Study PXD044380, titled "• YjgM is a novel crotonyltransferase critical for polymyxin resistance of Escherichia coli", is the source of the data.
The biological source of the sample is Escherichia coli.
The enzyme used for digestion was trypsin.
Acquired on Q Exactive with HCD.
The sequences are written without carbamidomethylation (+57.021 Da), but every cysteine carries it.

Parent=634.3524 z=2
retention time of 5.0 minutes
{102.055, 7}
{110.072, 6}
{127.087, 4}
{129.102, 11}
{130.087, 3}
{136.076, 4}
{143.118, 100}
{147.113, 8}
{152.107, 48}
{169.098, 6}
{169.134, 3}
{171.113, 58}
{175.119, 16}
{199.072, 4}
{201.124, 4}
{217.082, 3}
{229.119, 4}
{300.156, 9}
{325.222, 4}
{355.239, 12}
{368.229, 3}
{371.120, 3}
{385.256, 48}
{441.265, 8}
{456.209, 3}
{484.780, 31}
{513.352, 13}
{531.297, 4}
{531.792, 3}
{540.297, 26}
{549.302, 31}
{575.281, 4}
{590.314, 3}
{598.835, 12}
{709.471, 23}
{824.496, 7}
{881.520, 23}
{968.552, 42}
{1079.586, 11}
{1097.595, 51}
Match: AVESGDK[+68.0262]KPLR [98%]
Elemental formula: C55H94N16O18 | Matched intensity: 83% | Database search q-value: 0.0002 | Source protein: Small ribosomal subunit protein uS19 (rpsS, P0A7U5) | Neutral mass: 1266.690 Da | Stretches of unproven order: P9-L10
What each peak is:
- 143.118: a2
- 171.113: b2
- 1097.595: y9
- 385.256: y3
- 968.552: y8
- 549.302: y9^2
- 484.780: y8^2
- 540.297: y9-H2O^2
- 881.520: y7
- 709.471: y5
- 175.119: y1
- 513.352: y4
- 355.239: y5^2
- 598.835: y10^2
- 1079.586: y9-H2O
- 300.156: b3
- 441.265: y7^2
- 102.055: immonium E
- 824.496: y6
- 325.222: internal-K[+68.0262]K
- 229.119: internal-VE
- 199.072: internal-ES-H2O
- 201.124: internal-VE-CO
- 217.082: internal-ES
- 456.209: internal-SGDK[+68.0262]
- 368.229: y3-NH3